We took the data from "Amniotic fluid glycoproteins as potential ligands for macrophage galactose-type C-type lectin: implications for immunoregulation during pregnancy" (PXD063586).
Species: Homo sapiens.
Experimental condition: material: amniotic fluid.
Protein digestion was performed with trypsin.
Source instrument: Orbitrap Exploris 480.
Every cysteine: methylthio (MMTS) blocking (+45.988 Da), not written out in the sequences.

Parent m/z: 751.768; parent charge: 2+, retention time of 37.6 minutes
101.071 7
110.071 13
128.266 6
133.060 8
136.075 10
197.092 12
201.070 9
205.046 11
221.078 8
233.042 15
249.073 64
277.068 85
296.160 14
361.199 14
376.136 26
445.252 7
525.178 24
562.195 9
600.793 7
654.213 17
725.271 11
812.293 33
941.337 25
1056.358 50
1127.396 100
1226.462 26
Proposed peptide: [+26.0157]-TCVADESAENCDK - 0.85
Explained intensity: 77%
Bond coverage: 8 of 12
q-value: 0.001
Taxon: Homo sapiens
Order not fixed by the main ion series: T1-C2, N10-K13
Fragment annotation:
249.073	a2
277.068	b2
376.136	b3
525.178	y4
562.195	b5
654.213	y5
725.271	y6
812.293	y7
941.337	y8
1056.358	y9
1127.396	y10
1226.462	y11